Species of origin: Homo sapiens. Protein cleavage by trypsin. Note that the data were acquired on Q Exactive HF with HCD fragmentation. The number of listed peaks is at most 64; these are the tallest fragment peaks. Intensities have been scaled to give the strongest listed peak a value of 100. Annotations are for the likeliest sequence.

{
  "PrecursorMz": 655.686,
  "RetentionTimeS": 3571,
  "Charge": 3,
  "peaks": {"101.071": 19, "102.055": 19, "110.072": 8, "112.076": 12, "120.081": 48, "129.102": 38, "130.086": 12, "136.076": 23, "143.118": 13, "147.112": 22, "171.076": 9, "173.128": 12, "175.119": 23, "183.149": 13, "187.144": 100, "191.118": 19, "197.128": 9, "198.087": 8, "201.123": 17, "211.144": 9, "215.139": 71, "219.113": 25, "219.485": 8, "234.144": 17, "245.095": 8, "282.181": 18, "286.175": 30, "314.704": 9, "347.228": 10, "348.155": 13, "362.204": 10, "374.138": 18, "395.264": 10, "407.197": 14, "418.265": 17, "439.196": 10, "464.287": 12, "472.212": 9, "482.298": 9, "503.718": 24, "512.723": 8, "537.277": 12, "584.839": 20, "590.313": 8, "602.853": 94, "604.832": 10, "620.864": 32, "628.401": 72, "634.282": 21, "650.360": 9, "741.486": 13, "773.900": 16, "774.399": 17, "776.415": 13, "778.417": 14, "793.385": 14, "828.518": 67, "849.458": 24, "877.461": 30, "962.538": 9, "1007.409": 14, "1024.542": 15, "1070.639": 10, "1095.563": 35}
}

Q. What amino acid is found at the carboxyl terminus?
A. The residue is lysine (K).

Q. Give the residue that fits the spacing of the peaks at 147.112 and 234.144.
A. Measured gap 87.032 versus residue mass 87.032: a match to serine (S).

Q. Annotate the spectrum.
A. 147.112 is y1; 234.144 is y2; 347.228 is y3; 418.265 is y4; 628.401 is y6; 314.704 is y6++; 741.486 is y7; 828.518 is y8; 1070.639 is y10; 512.723 is b9++; 129.102 is y1-H2O; 130.086 is y1-NH3; 201.123 is y4-NH3++; 198.087 is b2-H2O; 634.282 is b6-NH3; 439.196 is b8-H2O++; 1007.409 is b9-NH3; 503.718 is b9-H2O++; 101.071 is a1; 282.181 is int PIA; 374.138 is int PM[Oxidation]E; 395.264 is int LPIA; 482.298 is int PIALS; 102.055 is imm E; 136.076 is imm Y

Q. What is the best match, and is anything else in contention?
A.
1) QSYKGSPM[Oxidation]EISLPIALSK 99%
Another precursor seems to contribute: FAELAQIYAQR/2 at m/z 655.35, with 175.119 is y1; 219.113 is b2; 348.155 is b3; 537.277 is y4; 650.360 is y5; 778.417 is y6; 849.458 is y7; 962.538 is y8